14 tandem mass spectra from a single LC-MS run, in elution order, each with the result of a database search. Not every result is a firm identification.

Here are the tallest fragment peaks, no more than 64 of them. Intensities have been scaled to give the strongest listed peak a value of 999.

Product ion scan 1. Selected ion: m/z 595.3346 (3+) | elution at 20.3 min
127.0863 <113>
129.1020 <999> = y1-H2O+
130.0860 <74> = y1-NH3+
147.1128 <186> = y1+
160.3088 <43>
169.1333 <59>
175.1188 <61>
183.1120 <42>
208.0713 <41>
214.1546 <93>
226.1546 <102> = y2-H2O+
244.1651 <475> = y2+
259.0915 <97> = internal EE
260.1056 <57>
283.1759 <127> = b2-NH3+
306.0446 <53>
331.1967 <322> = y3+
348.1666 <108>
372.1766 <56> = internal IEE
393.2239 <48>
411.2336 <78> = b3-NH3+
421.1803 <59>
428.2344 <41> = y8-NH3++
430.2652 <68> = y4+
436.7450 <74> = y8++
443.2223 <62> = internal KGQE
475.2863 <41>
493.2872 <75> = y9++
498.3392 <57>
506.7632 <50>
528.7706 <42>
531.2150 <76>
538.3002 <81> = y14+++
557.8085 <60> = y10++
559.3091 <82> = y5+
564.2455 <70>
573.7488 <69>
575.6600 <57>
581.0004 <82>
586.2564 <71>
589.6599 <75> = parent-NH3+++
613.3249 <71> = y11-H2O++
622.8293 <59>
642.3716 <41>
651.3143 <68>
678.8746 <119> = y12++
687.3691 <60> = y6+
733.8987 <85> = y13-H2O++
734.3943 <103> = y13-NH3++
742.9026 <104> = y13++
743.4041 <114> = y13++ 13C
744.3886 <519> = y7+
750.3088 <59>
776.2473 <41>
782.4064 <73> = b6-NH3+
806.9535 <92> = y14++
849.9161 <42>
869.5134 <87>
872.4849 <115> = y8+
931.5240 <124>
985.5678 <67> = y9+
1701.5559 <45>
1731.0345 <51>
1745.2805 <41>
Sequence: (+43.01)-KKQIEELKGQEVSPK
Match probability: 0.99
PTMs: carbamylation on the N-terminus
Monoisotopic mass: 1782.9840 Da
Source protein: Ubiquitin carboxyl-terminal hydrolase isozyme L1 (UCHL1, P09936)
Residues: 64-78
Residues whose order the peaks leave open: I4-E5

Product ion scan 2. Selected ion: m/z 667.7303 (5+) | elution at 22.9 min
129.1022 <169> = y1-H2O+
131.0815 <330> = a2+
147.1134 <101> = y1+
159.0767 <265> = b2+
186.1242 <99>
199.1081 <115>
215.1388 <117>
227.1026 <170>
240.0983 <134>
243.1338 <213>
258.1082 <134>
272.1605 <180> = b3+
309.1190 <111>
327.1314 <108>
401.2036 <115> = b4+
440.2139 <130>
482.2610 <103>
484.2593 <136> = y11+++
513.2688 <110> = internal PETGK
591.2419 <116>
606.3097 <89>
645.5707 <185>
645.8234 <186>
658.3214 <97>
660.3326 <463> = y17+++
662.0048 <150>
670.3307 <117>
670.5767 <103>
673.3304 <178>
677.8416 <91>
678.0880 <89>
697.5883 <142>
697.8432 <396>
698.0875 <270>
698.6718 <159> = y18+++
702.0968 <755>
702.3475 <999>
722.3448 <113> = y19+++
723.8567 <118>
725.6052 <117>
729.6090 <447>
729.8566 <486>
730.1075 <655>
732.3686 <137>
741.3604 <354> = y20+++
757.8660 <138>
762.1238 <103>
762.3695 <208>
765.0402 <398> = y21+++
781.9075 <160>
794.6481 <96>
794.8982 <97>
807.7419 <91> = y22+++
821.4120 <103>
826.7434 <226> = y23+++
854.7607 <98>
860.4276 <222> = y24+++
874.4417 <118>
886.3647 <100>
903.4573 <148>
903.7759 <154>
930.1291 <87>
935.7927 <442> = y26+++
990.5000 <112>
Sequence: SALEQPETGKAGADGGTPTDRYNSYNRPRPK selected as M+1
Match probability: 0.90
PTMs: none
Monoisotopic mass: 3332.6134 Da
Source protein: Zinc finger CCCH domain-containing protein 4 (ZC3H4, Q9UPT8)
Residues: 1194-1224
Residues whose order the peaks leave open: S1-A2, P6-E7, G15-D20, R21-P30

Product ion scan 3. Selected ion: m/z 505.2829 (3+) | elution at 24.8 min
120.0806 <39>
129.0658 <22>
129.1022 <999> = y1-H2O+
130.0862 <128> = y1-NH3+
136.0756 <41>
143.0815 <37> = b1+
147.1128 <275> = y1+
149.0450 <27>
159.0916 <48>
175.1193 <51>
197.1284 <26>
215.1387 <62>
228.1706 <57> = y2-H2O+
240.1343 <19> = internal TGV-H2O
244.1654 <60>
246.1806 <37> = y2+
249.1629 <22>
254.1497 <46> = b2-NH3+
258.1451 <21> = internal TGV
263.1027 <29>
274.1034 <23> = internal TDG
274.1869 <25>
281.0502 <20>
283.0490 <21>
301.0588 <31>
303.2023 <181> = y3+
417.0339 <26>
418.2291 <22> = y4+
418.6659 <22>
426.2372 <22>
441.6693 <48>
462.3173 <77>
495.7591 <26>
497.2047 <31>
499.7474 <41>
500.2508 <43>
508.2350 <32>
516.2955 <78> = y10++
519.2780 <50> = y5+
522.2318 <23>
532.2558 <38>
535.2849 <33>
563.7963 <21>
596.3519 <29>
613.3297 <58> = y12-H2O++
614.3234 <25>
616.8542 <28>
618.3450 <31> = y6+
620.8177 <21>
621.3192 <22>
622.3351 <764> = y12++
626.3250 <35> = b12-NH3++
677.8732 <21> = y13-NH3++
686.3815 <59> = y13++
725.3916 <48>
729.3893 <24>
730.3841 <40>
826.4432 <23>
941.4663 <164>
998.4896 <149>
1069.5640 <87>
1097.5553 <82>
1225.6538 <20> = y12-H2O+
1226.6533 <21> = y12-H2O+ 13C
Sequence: (+43.01)-VKPDRTGVVTDGVK
Match probability: 0.99
PTMs: carbamylation on the N-terminus
Monoisotopic mass: 1512.8260 Da
Source protein: Electron transfer flavoprotein subunit beta (ETFB, P38117)
Residues: 22-35
Residues whose order the peaks leave open: P3-D4, R5-V8

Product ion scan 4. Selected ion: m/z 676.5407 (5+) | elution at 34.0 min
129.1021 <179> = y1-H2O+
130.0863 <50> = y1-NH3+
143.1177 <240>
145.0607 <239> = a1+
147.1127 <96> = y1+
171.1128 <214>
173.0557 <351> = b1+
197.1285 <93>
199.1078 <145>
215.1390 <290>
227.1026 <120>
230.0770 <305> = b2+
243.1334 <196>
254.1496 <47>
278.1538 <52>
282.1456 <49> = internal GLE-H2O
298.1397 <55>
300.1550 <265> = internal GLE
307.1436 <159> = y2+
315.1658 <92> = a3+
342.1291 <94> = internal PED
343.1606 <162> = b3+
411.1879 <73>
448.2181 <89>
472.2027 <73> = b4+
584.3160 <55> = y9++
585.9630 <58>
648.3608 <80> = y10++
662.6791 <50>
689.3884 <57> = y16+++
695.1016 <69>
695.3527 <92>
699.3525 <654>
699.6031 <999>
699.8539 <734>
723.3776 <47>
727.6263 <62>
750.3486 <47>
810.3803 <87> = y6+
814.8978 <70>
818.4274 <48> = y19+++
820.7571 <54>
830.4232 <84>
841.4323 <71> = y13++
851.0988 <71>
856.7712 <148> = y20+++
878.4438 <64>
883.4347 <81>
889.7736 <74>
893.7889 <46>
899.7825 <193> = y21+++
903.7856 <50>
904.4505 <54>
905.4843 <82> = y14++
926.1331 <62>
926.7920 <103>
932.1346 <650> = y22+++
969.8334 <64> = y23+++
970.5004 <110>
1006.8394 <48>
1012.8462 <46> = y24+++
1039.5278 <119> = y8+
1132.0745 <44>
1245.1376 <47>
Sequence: (+43.01)-EGLELPEDEEEKKKQEEKKTKFENLC(+57.02)K
Match probability: 0.99
PTMs: carbamylation on the N-terminus and carbamidomethylation on C26
Monoisotopic mass: 3377.6661 Da
Residues whose order the peaks leave open: Q15-E17, T20-K21, F22-L25

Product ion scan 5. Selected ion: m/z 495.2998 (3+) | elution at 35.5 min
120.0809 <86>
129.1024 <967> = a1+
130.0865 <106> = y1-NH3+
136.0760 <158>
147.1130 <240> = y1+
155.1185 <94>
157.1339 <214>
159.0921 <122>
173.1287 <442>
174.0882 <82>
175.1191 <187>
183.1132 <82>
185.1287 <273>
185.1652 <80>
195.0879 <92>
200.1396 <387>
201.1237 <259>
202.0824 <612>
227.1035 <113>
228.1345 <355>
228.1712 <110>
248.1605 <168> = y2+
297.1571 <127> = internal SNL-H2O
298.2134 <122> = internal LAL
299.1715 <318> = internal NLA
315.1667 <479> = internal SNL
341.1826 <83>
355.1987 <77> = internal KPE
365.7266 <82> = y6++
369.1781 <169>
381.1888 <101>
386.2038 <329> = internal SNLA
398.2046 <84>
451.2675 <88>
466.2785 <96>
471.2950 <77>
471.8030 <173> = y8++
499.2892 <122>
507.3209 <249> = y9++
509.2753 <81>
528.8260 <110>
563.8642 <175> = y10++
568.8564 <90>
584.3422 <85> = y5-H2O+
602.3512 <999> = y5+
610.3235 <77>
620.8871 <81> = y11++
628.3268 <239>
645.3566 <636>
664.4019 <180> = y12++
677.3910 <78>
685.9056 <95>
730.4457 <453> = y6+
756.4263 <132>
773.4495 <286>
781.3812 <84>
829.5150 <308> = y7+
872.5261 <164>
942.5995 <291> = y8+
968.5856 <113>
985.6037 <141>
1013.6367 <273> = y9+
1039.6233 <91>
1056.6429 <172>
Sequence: (+43.01)-LSNLALVKPEKTK
Match probability: 0.99
PTMs: carbamylation on the N-terminus
Monoisotopic mass: 1482.8770 Da
Source protein: Programmed cell death protein 5 (PDCD5, O14737)
Residues: 56-68
Residues whose order the peaks leave open: P9-K11

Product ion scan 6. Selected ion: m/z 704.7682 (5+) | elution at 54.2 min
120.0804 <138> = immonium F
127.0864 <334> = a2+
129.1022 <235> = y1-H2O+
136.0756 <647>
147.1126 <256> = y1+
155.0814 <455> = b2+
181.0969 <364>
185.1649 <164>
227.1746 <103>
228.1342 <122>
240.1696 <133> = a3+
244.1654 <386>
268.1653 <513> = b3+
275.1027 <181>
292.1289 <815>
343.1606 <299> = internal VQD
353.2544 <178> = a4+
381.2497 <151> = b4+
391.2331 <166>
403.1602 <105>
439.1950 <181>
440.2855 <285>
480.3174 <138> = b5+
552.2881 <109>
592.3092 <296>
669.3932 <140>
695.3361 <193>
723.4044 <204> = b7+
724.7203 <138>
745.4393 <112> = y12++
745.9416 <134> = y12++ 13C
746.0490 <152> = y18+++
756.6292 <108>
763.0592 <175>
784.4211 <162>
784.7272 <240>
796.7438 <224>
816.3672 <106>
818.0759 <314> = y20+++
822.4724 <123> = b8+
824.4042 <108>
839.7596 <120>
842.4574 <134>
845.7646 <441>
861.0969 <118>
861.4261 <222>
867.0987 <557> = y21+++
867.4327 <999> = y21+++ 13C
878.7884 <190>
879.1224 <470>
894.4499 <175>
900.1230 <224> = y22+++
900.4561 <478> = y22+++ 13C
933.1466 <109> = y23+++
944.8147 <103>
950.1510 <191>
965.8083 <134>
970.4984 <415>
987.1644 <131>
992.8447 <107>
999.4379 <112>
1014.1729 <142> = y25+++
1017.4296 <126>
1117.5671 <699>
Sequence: GPLLVQDVVFTDEM(+15.99)AHFDRERIPERVVHAK
Match probability: 0.90
PTMs: oxidation on M14
Monoisotopic mass: 3518.8093 Da
Source protein: Catalase (CAT, P04040)
Residues: 48-77
Residues whose order the peaks leave open: G1-P2, Q6-D7, T11-D12, E13-D18, R19-A29

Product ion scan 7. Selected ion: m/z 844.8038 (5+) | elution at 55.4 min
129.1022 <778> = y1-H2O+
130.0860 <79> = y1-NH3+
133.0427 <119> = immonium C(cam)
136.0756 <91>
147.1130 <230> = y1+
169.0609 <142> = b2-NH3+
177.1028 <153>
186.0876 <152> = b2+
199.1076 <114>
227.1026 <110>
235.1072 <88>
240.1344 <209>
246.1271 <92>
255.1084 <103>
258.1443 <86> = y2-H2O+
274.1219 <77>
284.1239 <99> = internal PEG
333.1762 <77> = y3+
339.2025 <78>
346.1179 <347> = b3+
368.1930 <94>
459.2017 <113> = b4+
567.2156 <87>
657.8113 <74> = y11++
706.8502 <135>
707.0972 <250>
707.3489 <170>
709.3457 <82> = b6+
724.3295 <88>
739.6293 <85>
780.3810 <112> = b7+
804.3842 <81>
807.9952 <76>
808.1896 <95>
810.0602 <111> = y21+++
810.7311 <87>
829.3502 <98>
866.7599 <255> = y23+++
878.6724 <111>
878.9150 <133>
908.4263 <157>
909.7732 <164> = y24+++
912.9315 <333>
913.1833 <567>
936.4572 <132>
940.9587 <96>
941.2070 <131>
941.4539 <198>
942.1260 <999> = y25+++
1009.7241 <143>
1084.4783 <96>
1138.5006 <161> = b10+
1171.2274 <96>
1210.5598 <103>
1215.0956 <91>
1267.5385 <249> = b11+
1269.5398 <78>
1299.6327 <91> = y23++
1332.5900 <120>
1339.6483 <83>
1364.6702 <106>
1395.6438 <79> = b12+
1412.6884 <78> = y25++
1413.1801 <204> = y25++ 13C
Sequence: GQC(+57.02)IIHAENDEKPEGLSPNLNRFLGDRDFNQFSSGEK selected as M+1
Match probability: 0.70
Runners-up: GQC(+57.02)IIHAENDEKPEGLSPNLN(+0.98)RFLGDRDFNQFSSGEK (0.05); GQC(+57.02)IIHAENDEKPEGLSPN(+0.98)LNRFLGDRDFNQFSSGEK (0.05)
Source protein: Alpha-fetoprotein (AFP, P02771)
Residues: 311-347

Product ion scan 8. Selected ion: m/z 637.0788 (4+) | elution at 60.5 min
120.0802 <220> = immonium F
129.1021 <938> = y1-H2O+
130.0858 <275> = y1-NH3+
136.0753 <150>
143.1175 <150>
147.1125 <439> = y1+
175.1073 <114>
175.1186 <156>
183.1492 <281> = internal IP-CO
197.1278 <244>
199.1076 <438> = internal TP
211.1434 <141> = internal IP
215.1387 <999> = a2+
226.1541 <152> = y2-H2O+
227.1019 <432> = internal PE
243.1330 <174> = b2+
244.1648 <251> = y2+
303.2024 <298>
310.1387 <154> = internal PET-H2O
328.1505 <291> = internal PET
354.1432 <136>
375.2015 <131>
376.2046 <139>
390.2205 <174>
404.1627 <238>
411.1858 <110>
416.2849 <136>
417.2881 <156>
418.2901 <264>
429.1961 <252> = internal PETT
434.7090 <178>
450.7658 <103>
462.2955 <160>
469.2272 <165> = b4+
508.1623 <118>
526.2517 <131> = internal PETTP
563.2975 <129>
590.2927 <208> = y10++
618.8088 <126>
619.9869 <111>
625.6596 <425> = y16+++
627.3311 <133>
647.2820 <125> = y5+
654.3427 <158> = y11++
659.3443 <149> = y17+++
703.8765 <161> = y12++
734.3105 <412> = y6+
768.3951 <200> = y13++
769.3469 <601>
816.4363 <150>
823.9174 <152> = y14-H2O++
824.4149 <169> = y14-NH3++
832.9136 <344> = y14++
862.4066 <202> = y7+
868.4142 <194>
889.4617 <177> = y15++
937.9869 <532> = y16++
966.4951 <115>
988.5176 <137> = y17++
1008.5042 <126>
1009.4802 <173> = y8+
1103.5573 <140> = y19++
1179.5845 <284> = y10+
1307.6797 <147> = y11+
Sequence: EIPETTPIEEVKGLFKSENC(+57.02)PK
Match probability: 0.99
PTMs: carbamidomethylation on C20
Monoisotopic mass: 2544.2782 Da
Source protein: La-related protein 4 (LARP4, Q71RC2)
Residues: 205-226
Residues whose order the peaks leave open: E1-I2, G13-L14, E18-C20

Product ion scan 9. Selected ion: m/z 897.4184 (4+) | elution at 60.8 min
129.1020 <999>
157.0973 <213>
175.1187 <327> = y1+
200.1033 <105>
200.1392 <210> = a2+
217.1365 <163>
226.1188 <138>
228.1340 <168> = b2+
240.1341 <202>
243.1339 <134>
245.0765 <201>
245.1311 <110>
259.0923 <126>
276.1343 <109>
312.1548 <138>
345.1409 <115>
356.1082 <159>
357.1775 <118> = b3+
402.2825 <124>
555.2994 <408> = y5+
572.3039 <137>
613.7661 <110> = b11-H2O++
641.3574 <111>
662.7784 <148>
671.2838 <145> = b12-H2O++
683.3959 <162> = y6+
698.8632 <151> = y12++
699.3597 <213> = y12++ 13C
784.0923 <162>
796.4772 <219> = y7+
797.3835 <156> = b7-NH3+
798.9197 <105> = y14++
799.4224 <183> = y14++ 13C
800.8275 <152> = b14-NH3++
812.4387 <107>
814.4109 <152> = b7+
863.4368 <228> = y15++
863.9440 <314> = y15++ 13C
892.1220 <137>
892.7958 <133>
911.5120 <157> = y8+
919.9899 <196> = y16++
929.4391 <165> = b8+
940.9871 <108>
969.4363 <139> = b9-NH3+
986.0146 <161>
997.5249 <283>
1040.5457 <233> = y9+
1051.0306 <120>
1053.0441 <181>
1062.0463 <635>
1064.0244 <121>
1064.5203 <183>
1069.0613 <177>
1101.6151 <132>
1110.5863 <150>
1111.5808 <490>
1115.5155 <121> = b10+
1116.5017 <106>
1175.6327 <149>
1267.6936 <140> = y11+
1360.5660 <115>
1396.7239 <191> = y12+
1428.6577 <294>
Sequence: QVERATEDGEEDEEMIESIENLEDLKGHSVR
Match probability: 0.99
PTMs: none
Monoisotopic mass: 3585.6377 Da
Source protein: DNA replication licensing factor MCM2 (MCM2, P49736)
Residues: 153-183
Residues whose order the peaks leave open: Q1-V2, R4-E7, G9-E10, E11-M15, S18-I19, N21-L22, G27-V30

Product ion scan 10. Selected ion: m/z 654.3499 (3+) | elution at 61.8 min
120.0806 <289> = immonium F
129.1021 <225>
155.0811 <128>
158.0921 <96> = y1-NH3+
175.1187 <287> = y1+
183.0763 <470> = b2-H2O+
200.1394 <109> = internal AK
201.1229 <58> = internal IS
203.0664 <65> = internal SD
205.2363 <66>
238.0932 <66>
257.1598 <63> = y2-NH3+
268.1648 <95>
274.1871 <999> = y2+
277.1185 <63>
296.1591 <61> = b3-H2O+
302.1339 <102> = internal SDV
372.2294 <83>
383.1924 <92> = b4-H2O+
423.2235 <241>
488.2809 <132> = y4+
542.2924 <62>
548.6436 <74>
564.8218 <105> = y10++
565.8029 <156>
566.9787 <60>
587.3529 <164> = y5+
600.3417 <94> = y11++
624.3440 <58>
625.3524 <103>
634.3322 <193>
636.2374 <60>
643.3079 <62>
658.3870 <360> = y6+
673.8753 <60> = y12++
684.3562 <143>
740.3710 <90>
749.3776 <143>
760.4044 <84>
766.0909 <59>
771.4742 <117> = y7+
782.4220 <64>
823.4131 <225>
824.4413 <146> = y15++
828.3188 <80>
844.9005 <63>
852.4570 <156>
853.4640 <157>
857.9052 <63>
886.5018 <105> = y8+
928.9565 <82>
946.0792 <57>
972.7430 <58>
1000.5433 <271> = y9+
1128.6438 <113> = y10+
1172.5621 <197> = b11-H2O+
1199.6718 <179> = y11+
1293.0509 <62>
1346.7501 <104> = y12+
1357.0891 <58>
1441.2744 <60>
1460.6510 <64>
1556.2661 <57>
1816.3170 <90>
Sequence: (+42.01)-TGISDVFAKNDLAVVDVR
Match probability: 0.99
PTMs: acetylation on the N-terminus
Monoisotopic mass: 1960.0266 Da
Source protein: Nucleolin (NCL, P19338)
Residues: 325-342
Residues whose order the peaks leave open: T1-I3, S4-V6, V15-D16

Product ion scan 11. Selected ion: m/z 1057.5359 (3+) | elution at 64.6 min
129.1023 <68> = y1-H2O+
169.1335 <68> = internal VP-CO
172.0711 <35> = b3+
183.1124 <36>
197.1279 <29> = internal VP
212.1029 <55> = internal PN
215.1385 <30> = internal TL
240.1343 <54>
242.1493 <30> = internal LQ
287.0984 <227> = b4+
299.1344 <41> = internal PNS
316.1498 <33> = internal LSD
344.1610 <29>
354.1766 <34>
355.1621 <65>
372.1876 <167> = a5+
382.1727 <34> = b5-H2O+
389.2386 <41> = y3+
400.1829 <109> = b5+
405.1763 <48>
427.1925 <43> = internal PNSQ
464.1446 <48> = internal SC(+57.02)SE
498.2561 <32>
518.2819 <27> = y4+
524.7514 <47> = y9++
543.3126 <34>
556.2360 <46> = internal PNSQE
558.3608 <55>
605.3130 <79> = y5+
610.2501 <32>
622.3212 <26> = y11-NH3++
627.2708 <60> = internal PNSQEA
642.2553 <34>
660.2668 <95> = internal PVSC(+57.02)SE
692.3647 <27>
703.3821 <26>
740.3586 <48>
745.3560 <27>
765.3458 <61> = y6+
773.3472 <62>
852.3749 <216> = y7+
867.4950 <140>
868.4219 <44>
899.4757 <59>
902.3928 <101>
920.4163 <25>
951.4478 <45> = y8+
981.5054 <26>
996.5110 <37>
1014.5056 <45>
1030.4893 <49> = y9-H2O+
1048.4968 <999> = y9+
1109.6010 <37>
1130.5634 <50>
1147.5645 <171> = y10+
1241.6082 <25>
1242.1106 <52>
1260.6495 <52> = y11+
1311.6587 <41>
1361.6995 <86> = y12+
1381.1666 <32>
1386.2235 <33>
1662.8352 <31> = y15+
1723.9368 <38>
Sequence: GGGDLPNSQEALQKLSDVTLVPVSC(+57.02)SELEK
Match probability: 0.90
PTMs: carbamidomethylation on C25
Monoisotopic mass: 3169.5813 Da
Source protein: Putative hydrolase DDAH2 (DDAH2, O95865)
Residues: 238-267
Residues whose order the peaks leave open: P6-L15, S16-V18, L28-K30

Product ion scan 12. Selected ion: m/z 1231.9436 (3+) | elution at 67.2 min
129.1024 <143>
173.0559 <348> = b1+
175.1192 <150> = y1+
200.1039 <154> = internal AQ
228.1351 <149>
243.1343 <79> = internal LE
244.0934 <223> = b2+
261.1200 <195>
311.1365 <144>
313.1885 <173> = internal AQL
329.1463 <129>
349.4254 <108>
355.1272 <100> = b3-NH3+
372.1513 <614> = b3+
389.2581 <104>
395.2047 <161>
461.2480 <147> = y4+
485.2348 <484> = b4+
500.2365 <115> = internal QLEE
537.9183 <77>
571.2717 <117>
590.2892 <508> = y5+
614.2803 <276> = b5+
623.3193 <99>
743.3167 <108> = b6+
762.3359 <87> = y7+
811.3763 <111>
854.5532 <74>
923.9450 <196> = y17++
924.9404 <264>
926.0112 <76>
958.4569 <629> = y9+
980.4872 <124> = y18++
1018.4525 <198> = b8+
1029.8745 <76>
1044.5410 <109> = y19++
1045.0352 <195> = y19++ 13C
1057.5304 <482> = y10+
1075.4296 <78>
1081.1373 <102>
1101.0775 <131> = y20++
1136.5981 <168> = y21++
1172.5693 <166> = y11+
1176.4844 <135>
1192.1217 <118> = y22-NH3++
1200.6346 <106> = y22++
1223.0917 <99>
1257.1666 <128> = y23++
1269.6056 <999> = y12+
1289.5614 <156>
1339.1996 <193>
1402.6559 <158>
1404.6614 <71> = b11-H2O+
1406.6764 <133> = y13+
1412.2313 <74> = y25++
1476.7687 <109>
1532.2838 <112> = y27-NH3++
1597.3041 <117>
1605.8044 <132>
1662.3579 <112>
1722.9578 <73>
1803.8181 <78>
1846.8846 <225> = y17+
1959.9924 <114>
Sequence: (+43.01)-EAQLEEQFYLQALKLPNQTHPDVPVGDESQAR
Match probability: 0.99
PTMs: carbamylation on the N-terminus
Monoisotopic mass: 3692.8071 Da
Source protein: Serine--tRNA ligase, mitochondrial (SARS2, Q9NP81)
Residues: 156-187
Residues whose order the peaks leave open: P16-T19, P24-V25, G26-D27, S29-A31

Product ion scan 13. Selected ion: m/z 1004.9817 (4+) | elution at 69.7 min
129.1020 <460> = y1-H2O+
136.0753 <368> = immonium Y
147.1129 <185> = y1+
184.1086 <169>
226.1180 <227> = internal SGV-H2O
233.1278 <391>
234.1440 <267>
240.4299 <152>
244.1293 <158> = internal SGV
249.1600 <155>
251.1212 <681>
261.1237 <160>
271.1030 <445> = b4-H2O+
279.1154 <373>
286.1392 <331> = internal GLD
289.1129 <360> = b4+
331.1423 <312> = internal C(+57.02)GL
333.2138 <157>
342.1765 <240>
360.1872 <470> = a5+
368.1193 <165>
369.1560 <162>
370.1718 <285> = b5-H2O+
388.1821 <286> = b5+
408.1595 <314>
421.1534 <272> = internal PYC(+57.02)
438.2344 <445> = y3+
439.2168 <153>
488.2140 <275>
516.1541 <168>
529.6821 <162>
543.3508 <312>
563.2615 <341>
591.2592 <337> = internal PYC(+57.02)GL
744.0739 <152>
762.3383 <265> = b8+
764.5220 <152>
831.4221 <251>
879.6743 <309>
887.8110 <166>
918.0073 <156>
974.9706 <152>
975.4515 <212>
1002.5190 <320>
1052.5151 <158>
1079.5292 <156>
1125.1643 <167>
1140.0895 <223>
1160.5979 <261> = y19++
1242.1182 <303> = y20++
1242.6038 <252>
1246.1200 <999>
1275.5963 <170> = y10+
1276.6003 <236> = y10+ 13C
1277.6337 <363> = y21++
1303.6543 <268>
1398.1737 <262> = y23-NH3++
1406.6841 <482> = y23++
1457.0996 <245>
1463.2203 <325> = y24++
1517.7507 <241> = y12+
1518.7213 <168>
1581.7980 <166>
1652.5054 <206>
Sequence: SGSGVNPYC(+57.02)GLIEEAYGLDKIEFLQ(+0.98)SHENQEIYQK
Match probability: 0.35
Runners-up: SGSGVNPYC(+57.02)GLIEEAYGLDKIEFLQSHENQ(+0.98)EIYQK (0.25); SGSGVNPYC(+57.02)GLIEEAYGLDKIEFLQSHEN(+0.98)QEIYQK (0.20); SGSGVNPYC(+57.02)GLIEEAYGLDKIEFLQSHENQEIYQ(+0.98)K (0.10)
Source protein: Importin subunit alpha-7 (KPNA6, O60684)
Residues: 459-493

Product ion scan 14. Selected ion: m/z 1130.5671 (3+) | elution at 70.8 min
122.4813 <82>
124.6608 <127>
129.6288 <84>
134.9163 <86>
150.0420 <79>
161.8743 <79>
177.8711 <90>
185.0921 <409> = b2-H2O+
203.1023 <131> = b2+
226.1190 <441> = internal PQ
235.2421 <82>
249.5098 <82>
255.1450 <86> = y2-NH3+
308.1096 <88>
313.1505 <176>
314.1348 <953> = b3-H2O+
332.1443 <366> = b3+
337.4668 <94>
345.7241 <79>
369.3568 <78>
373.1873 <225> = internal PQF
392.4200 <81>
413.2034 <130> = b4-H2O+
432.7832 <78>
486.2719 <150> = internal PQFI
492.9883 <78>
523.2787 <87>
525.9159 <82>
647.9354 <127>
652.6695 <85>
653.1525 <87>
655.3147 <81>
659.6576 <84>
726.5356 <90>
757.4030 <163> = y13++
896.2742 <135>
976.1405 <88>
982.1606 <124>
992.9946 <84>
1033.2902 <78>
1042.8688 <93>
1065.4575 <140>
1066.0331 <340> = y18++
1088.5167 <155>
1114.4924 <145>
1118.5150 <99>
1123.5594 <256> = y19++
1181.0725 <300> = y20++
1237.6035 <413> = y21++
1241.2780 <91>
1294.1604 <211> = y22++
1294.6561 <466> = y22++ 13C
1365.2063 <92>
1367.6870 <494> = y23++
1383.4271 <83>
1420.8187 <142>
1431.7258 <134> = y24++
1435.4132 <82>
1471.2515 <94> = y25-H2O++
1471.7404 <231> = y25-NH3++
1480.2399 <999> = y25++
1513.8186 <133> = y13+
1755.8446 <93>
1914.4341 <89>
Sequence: TTQ(+0.98)VPQFILDDFIQNDRAAEC(+57.02)NIVVTQPR
Match probability: 0.90
PTMs: deamidation on Q3 and carbamidomethylation on C21
Monoisotopic mass: 3388.6722 Da
Source protein: ATP-dependent RNA helicase A (DHX9, Q08211)
Residues: 418-446
Residues whose order the peaks leave open: F12-D16, R17-R29

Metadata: Sample species: Homo sapiens. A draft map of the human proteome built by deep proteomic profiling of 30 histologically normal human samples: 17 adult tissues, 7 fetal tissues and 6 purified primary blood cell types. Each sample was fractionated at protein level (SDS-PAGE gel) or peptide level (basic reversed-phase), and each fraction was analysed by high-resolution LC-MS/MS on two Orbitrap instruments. The sample: clinical group: histologically normal; time: fetal; material: ovary; extract: basic reversed-phase peptide fractionation; method: basic reversed-phase fractionation, LTQ Orbitrap Elite; fraction: 20. Enzyme used for proteolysis: trypsin. The fragments were produced by HCD.